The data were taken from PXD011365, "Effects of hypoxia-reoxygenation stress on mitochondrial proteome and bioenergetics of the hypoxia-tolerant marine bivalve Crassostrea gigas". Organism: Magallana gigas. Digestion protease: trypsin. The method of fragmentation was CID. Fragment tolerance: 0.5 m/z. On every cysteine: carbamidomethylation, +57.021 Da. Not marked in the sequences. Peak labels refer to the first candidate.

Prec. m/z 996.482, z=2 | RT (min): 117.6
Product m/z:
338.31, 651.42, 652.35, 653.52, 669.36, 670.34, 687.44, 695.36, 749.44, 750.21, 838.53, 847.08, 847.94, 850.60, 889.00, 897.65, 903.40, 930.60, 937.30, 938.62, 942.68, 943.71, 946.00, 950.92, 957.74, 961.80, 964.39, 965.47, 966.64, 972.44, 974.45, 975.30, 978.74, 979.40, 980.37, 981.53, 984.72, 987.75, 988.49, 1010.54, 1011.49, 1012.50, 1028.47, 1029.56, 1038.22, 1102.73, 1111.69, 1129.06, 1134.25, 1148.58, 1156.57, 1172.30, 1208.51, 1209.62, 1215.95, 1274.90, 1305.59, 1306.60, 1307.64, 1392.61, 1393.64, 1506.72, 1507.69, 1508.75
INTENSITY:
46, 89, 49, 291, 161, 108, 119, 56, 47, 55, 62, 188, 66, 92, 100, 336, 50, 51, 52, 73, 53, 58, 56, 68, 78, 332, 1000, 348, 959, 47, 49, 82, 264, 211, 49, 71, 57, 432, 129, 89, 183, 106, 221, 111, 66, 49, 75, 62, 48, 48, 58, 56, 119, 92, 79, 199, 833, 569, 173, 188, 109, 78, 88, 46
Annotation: 964.39 = y8, 1305.59 = y11, 1306.60 = y11 13C, 987.75 = precursor-H2O++, 965.47 = y8 13C, 897.65 = y15++, 653.52 = y11++, 1028.47 = b9, 1392.61 = y12, 847.08 = y14++, 1011.49 = b9-NH3, 669.36 = b6-H2O, 687.44 = b6, 1208.51 = y10, 1029.56 = b9 13C, 1393.64 = y12 13C, 1012.50 = b9-NH3 13C, 1209.62 = y10 13C, 1010.54 = b9-H2O, 1507.69 = b14-H2O, 1506.72 = y13, 695.36 = y5, 338.31 = y2
Suggested sequence: VVTWNSPPFPGDDLEYR
Estimated confidence: 99%
Formula: C92H130N22O28
Intensity explained: 57%
Bond coverage: 9 of 16
Protein match: Fibronectin type-III domain-containing protein 3a (CGI_10021659, K1Q9V5)
Position in protein: 223-239
Observed mass: 1990.949 Da